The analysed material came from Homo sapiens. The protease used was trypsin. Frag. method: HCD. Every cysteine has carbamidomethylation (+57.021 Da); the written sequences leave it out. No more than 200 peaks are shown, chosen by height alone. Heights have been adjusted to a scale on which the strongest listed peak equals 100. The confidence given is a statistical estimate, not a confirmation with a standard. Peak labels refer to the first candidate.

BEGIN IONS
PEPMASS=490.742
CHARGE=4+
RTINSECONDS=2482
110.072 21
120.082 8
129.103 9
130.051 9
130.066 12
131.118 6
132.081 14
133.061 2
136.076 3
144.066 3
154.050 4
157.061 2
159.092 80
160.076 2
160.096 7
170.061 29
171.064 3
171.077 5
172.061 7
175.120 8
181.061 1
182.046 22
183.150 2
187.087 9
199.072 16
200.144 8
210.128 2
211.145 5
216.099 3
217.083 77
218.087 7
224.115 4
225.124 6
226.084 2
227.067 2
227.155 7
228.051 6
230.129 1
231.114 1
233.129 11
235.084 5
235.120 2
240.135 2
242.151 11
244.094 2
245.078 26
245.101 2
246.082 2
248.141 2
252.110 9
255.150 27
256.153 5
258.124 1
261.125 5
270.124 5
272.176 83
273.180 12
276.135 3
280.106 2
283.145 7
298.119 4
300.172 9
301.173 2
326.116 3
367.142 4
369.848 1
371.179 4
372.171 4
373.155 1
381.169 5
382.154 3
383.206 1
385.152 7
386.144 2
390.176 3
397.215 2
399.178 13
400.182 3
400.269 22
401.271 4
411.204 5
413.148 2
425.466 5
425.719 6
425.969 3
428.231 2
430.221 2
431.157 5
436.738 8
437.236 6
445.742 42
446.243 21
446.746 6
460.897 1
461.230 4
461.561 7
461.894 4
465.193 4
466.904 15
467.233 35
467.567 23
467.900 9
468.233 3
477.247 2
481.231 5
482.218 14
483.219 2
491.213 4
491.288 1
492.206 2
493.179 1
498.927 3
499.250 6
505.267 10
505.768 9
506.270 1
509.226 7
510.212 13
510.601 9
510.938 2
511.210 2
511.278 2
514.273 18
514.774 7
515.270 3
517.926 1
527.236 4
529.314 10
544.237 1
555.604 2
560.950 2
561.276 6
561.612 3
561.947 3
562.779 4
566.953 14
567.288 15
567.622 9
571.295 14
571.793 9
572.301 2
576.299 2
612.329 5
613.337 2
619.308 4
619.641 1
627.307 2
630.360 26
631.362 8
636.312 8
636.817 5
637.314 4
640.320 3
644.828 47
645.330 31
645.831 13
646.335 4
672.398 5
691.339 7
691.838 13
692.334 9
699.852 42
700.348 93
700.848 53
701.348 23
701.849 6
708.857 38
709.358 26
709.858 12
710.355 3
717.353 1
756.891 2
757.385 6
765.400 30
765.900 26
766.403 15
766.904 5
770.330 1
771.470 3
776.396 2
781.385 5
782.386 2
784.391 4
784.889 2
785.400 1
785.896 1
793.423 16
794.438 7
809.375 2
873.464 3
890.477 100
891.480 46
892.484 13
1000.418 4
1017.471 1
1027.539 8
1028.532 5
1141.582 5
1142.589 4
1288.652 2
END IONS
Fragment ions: y1 (175.12) | y2 (272.18) | y3 (400.27) | y4 (529.31) | y5 (630.36) | y6 (793.42) | y6++ (397.22) | y7 (890.48) | y7++ (445.74) | y8 (1027.54) | y8++ (514.27) | y9 (1141.58) | y9++ (571.30) | y10 (1288.65) | y10++ (644.83) | y10+++ (430.22) | y11++ (708.86) | y12++ (765.40) | y12+++ (510.60) | y12++++ (383.21) | b2 (245.08) | b3 (431.16) | b4 (544.24) | y2-NH3 (255.15) | y6-NH3 (776.40) | y7-H2O++ (436.74) | y8-H2O++ (505.27) | y9-NH3++ (562.78) | y10-NH3++ (636.31) | y11-H2O++ (699.85) | y11-NH3++ (700.35) | y12-NH3++ (756.89) | b2-H2O (227.07) | b2-NH3 (228.05) | b3-H2O (413.15) | a2 (217.08) | NH-CO internal (224.12) | PY-CO internal (233.13) | HP internal (235.12) | IQ internal (242.15) | QF-CO internal (248.14) | NH internal (252.11) | PY internal (261.13) | QF internal (276.14) | WI internal (300.17) | QFN internal (390.18) | FNH internal (399.18) | WIQ internal (428.23) | PYTE internal (491.21) | QFNH internal (527.24) | PYTEK internal (619.31) | imm H (110.07) | imm F (120.08) | imm Y (136.08) | imm W (159.09) | imm W isotope (160.10) | a2 isotope (218.09) | b2 isotope (246.08) | y2-NH3 isotope (256.15) | y2 isotope (273.18) | WI internal isotope (301.17) | FNH internal isotope (400.18) | y3 isotope (401.27) | y7-H2O++ isotope (437.24) | y7++ isotope (446.24) | y7++ 2nd isotope (446.75) | y8-H2O++ isotope (505.77) | y8-H2O++ 2nd isotope (506.27) | y12+++ isotope (510.94) | y8++ isotope (514.77) | y9++ isotope (571.79) | y5 isotope (631.36) | y10-NH3++ isotope (636.82) | y10-NH3++ 2nd isotope (637.31) | y10++ isotope (645.33) | y10++ 2nd isotope (645.83) | y10++ 3rd isotope (646.34) | y11-NH3++ isotope (700.85) | y11-NH3++ 2nd isotope (701.35) | y11-NH3++ 3rd isotope (701.85) | y11++ isotope (709.36) | y11++ 2nd isotope (709.86) | y11++ 3rd isotope (710.36) | y12++ isotope (765.90) | y12++ 2nd isotope (766.40) | y12++ 3rd isotope (766.90) | y7 isotope (891.48) | y7 2nd isotope (892.48) | y9 isotope (1142.59)
Leading candidate: N(+0.98)EWIQFNHPYTEKPR
P(correct): 99%
Modified residues: deamidation on N1
Molecular formula: C90H126N24O26
Theoretical neutral mass: 1958.9275 Da
Backbone bonds with an ion: 13 of 14
Source protein: Kelch domain-containing protein 2 (KLHDC2, Q9Y2U9)
Position in protein: 305-319
Precursor neutral mass: 1958.939 Da
Order not shown by the fragments: N1-E2